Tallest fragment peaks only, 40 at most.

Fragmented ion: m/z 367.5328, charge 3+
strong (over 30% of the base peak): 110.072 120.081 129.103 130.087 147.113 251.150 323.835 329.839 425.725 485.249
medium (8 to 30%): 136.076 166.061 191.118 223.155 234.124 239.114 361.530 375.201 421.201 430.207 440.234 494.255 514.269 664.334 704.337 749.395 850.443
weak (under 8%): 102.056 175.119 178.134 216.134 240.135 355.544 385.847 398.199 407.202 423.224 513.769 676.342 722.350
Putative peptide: IHTGERPYK
Assignment confidence: 0.80
Identified fragments: Imm-E at 102.056, Imm-H at 110.072, y1-H2O at 129.103, y1-NH3 at 130.087, Imm-Y at 136.076, y1 at 147.113, a2 at 223.155, internal HT at 239.114, b2 at 251.150, y8+++ at 329.839, precursor-H2O+++ at 361.530, y6++ at 375.201, y7++ at 425.725, y8-H2O++ at 485.249, y8++ at 494.255, y6 at 749.395, y7 at 850.443

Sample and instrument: In terms of species, the sample is from Homo sapiens. Sample details: strain: K562; material: cytoplasmic fraction; extract: total protein; method: nanoLC-MS/MS Q Exactive Plus, data-dependent. Proteolytic enzyme: trypsin. Fragmented using HCD.